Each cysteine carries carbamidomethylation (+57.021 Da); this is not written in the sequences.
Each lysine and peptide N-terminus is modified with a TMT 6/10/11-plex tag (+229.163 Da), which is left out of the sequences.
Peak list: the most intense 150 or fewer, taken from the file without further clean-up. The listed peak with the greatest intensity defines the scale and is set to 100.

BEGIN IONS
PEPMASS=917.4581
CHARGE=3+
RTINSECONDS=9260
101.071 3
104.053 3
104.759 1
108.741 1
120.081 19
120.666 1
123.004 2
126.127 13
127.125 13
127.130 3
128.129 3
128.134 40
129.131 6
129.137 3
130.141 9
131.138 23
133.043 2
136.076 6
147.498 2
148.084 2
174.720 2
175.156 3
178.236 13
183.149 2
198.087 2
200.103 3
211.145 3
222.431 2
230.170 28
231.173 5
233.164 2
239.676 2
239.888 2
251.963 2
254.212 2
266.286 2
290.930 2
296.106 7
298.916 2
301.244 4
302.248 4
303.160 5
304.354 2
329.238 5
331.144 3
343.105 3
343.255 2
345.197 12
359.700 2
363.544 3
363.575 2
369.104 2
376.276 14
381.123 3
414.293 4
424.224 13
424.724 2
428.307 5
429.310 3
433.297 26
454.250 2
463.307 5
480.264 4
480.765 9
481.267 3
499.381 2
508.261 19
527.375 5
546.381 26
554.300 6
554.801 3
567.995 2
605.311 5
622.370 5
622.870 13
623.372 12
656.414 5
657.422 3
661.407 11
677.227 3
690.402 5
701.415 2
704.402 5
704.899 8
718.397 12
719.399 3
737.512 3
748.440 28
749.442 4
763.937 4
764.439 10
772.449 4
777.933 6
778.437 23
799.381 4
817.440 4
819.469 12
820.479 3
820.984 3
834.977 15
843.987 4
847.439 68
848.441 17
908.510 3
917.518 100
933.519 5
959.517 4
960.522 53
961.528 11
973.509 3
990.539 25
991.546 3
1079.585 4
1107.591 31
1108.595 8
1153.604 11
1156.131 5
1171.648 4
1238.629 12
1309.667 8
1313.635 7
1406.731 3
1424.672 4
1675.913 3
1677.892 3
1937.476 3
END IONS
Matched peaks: 101.071 Q immonium; 104.053 M immonium; 120.081 F immonium; 126.127 reporter ion; 127.125 reporter ion; 127.130 reporter ion; 128.129 reporter ion; 128.134 reporter ion; 129.131 reporter ion; 129.137 reporter ion; 130.141 reporter ion; 131.138 reporter ion; 133.043 C(cam) immonium; 136.076 Y immonium; 183.149 int. PL-CO; 200.103 int. AQ; 211.145 int. PL; 230.170 intact tag; 231.173 intact tag iso1; 331.144 int. MAQ; 345.197 b1; 376.276 y1; 381.123 int. CYG; 433.297 y2; 480.264 a2; 508.261 b2; 546.381 y3; 605.311 b3; 661.407 y4; 690.402 a4; 718.397 b4; 719.399 b4 iso1; 748.440 y5; 749.442 y5 iso1; 819.469 y6; 820.479 y6 iso1; 847.439 b5; 848.441 b5 iso1; 933.519 y7; 960.522 b6; 961.528 b6 iso1; 973.509 y8-NH3; 990.539 y8; 991.546 y8 iso1; 1107.591 b7; 1108.595 b7 iso1; 1153.604 y9; 1238.629 b8; 1309.667 b9; 1313.635 y10; 1424.672 y11-NH3
Rank 1: DYPLELFMAQCYGNASDLGK
Match probability: 99%
Also possible: none in contention
Modifications: only the fixed ones | Molecular formula: C117[13C]8H190N26[15N]2O37S2 | Theoretical neutral mass: 2749.3497 Da | Matched intensity: 60% | Backbone bonds with an ion: 19 of 19 | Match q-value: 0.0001 | From protein: 2-oxoisovalerate dehydrogenase subunit alpha (TMEM91, A0ABI7XAC1) | Species: Felis catus | Measured neutral mass: 2749.352 Da | Order taken from the database: none

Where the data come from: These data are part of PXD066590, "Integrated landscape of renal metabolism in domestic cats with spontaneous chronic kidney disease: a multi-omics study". Species of origin: Felis catus. Recorded for this sample: material: kidney medulla. Peptides were generated by digestion with trypsin. Instrument: Orbitrap Fusion Lumos.